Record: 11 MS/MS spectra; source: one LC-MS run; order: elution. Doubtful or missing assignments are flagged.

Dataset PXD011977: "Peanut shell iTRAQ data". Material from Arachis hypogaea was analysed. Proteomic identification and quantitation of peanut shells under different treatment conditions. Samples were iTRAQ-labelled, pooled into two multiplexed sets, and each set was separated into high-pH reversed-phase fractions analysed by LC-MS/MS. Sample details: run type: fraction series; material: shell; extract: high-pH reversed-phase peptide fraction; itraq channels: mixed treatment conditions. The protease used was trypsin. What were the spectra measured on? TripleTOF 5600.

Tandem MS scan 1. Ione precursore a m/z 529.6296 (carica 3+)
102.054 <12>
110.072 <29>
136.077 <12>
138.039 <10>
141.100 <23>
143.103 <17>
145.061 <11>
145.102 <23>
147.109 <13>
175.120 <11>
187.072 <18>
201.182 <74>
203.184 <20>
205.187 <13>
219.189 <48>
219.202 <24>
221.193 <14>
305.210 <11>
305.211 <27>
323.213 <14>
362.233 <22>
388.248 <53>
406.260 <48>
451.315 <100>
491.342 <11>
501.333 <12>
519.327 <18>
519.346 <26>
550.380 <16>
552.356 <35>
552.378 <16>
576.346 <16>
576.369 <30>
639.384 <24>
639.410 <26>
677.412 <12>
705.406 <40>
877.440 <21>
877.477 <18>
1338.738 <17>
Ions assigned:
- 102.054: Imm-E
- 305.211: intact tag
- 406.260: b1
- 451.315: y1
- 491.342: a2
- 501.333: b2-H2O
- 519.346: b2
- 552.356: y2
- 576.369: b3
- 639.410: y3
- 677.412: a4
- 705.406: b4
- 877.440: b6
Assignment: [+304.2054]-TLGEN[+0.9840]GASTK[+304.2054] (0.85) / [+304.2054]-TLGENGASTK[+304.2054] via the M+1 peak (0.10)
Elemental formula: C53[13C]14H115N17[15N]2O24 | Mass error: -6.5 ppm | Intensity explained: 41%

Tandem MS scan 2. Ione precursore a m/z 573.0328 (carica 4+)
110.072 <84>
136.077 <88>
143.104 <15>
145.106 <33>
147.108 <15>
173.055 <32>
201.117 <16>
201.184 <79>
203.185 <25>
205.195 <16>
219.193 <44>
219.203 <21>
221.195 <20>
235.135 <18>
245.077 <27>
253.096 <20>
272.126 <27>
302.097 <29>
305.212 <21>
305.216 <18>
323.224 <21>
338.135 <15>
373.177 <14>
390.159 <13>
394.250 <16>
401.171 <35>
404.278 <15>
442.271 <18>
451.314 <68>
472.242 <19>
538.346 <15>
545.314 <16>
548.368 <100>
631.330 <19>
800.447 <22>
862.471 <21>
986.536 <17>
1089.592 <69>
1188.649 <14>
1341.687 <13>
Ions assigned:
- 110.072: Imm-H
- 136.077: Imm-Y
- 272.126: b3
- 302.097: int GDE
- 305.212: intact tag
- 401.171: b4
- 451.314: y1
- 548.368: y2
- 800.447: y4
- 1341.687: y9
Assignment: VGDEVYGDINENALDHPK[+304.2054] (0.80)

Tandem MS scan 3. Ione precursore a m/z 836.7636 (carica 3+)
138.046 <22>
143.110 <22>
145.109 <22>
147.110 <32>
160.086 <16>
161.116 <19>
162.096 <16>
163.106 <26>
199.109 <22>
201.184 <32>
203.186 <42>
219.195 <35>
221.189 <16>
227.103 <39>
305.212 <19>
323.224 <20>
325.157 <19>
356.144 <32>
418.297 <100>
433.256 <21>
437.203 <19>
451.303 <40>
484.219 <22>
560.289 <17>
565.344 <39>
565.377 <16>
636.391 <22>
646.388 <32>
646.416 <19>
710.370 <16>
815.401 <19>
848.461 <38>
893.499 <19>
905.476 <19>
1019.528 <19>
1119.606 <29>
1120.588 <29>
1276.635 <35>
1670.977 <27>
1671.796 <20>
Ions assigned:
- 305.212: intact tag
- 356.144: int PEE
- 418.297: b1
- 636.391: y3
- 646.416: b3
- 848.461: b5
- 893.499: y5
- 905.476: b6
- 1019.528: b7
- 1119.606: y7
- 1276.635: b10
Assignment: [+304.2054]-IIDSN[+0.9840]GNAADLPEEQANK[+304.2054] (0.98)
Elemental formula: C92[13C]14H174N28[15N]2O39 | Mass error: -11.0 ppm | Intensity explained: 33% | Source protein: Calcium-transporting ATPase (Ahy_B02g060083, A0A445AHT7)

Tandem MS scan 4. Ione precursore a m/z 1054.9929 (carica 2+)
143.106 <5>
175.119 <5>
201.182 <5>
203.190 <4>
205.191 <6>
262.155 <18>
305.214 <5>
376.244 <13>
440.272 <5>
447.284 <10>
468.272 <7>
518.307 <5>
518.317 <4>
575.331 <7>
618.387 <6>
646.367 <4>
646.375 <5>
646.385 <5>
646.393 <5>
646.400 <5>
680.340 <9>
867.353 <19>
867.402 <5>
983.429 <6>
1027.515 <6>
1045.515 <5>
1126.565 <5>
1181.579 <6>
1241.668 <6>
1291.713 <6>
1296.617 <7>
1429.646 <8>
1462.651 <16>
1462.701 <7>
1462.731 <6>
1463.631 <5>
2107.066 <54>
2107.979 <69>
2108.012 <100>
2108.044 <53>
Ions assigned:
- 175.119: y1
- 262.155: y2
- 305.214: intact tag
- 468.272: b1
- 680.340: y6
- 983.429: y9
- 1126.565: b7
- 1181.579: y11
- 1296.617: y12
- 1429.646: b10
Assignment: [+304.2054]-YTEDDVVSTDFVGDSR (0.85)
Elemental formula: C83[13C]7H137N22[15N]O35 | Mass error: -6.6 ppm | Intensity explained: 14%

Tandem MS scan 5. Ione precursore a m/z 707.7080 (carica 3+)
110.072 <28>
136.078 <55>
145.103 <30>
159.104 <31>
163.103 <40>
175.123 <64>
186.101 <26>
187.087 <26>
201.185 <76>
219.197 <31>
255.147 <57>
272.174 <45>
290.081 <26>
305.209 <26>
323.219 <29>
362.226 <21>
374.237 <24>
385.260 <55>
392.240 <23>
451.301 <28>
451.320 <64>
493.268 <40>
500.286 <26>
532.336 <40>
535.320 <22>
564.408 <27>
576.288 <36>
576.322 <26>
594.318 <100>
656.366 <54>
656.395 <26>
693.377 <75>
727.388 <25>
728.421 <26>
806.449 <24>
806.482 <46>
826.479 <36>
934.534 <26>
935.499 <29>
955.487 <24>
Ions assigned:
- 255.147: y2-NH3
- 272.174: y2
- 385.260: y3
- 493.268: b2
- 500.286: y4
- 576.322: b3-H2O
- 594.318: b3
- 656.366: y6
- 806.482: b5
- 826.479: y8
- 934.534: b6
Assignment: [+304.2054]-GMTVLQAC[+57.0215]EVAGVDIPR via the M+1 peak (0.99)
Elemental formula: C83[13C]7H154N25[15N]O28S2 | Intensity explained: 34% | Source protein: NADH dehydrogenase [ubiquinone] iron-sulfur protein 1, mitochondrial (Ahy_A03g011295, A0A445DQB8)

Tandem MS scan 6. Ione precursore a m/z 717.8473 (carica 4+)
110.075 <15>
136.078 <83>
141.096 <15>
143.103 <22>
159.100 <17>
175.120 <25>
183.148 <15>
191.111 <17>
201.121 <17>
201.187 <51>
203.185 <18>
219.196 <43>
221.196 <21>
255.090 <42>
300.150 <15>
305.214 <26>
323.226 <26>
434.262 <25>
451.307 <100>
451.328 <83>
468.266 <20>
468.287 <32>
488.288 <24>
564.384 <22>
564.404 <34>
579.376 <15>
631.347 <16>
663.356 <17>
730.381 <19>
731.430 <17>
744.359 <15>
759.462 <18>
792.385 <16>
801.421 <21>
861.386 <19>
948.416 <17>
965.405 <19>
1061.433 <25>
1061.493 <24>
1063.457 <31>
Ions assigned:
- 136.078: Imm-Y
- 305.214: intact tag
- 564.404: y2
- 631.347: b2
- 861.386: b4
- 948.416: b5
- 1063.457: b6
Assignment: [+304.2054]-YYDDSN[+0.9840]QADIDEDVENLIK[+304.2054] (0.45) / [+304.2054]-YYDDSNQADIDEDVENLIK[+304.2054] via the M+1 peak (0.20)

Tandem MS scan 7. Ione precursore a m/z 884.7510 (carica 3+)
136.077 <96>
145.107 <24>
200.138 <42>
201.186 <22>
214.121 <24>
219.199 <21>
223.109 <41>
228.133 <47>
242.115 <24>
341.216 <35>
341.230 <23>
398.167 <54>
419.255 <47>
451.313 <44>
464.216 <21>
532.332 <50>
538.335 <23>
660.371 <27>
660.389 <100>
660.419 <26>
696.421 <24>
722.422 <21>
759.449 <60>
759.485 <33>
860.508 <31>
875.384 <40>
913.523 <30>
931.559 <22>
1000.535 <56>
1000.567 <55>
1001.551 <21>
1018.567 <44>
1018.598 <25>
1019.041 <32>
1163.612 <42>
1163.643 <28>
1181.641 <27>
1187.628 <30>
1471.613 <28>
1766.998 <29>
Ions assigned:
- 136.077: Imm-Y
- 341.216: int LQV
- 398.167: int PDGQ
- 419.255: b1
- 532.332: b2
- 660.389: b3
- 759.449: b4
- 860.508: b5
- 913.523: b6-H2O
- 931.559: b6
- 1000.567: b7-H2O
- 1001.551: b7-NH3
- 1018.598: b7
- 1163.643: b8-H2O
- 1181.641: b8
- 1471.613: y13
Assignment: [+304.2054]-NLQVTASYPDGQSYQVSYNVD (0.90)
Elemental formula: C109[13C]7H174N29[15N]O41 | Mass error: -13.0 ppm | Intensity explained: 48%

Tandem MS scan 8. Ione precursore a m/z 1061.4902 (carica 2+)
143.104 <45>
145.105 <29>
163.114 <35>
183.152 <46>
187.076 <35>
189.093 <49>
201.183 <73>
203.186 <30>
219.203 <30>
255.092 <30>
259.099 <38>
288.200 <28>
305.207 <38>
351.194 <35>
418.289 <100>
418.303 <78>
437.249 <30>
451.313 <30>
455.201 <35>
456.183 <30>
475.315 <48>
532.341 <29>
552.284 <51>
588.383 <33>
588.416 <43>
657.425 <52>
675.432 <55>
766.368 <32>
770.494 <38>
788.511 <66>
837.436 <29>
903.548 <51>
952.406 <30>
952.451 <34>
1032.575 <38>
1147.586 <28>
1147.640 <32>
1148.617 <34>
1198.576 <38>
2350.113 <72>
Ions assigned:
- 418.303: b1
- 475.315: b2
- 657.425: b4-H2O
- 675.432: b4
- 770.494: b5-H2O
- 788.511: b5
- 903.548: b6
- 1032.575: b7
- 1147.586: b8
Assignment: [+304.2054]-LGLSIDEDAGDADADM[+15.9949]PP (0.70)

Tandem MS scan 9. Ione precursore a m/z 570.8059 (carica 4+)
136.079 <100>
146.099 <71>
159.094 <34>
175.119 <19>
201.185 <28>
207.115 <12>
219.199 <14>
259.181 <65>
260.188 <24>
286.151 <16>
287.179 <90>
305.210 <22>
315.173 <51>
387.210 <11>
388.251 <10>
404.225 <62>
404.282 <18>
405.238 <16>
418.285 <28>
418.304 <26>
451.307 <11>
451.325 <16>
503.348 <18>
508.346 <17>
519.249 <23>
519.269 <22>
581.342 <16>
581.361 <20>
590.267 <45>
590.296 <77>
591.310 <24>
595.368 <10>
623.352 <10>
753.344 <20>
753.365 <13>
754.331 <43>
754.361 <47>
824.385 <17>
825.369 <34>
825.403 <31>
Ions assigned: nothing assigned
Assignment: unidentified

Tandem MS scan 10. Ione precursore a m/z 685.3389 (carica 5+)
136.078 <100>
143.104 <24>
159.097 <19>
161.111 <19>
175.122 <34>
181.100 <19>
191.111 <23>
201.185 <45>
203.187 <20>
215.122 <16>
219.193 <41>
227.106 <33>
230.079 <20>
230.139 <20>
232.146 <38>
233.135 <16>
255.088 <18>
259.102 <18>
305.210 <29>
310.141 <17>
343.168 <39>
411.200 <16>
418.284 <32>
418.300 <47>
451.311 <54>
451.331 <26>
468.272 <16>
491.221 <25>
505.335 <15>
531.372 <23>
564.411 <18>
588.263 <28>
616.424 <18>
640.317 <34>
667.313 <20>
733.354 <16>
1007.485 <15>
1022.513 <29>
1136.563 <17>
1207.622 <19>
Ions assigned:
- 175.122: y1
- 232.146: y2
- 418.300: b1
- 505.335: b2
- 640.317: y13-NH3++
- 667.313: y7-NH3
- 1022.513: b7
- 1136.563: b8
- 1207.622: y12-H2O
Assignment: [+304.2054]-ISSNNSN[+0.9840]NVGDGLAFFIAAPETTIPPGSNGR (0.20) / [+304.2054]-ISSNNSNNVGDGLAFFIAAPETTIPPGSN[+0.9840]GR (0.10) / [+304.2054]-ISSNN[+0.9840]SNNVGDGLAFFIAAPETTIPPGSNGR (0.10) / [+304.2054]-ISSN[+0.9840]NSNNVGDGLAFFIAAPETTIPPGSNGR (0.10)

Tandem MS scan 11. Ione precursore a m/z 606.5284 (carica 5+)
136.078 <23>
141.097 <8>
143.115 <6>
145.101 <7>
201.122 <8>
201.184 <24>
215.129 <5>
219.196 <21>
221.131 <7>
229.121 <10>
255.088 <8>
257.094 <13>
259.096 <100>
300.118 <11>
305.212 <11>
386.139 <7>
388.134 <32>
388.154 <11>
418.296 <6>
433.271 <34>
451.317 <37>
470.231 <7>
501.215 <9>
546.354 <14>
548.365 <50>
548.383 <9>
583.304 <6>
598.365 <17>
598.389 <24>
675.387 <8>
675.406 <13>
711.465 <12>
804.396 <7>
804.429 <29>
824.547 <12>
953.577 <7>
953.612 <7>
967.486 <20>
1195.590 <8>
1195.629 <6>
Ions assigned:
- 136.078: Imm-Y
- 300.118: int PSD
- 305.212: intact tag
- 433.271: b1
- 451.317: y1
- 546.354: b2
- 548.365: y2
- 583.304: int PSDIGI
- 675.406: b3
- 804.429: b4
- 967.486: b5
- 1195.629: b7
Assignment: [+304.2054]-QLEEYVEIPSDIGITFNVQPK[+304.2054] via the M+1 peak (0.75) / [+304.2054]-QLEEYVEIPSDIGITFN[+0.9840]VQPK[+304.2054] (0.10)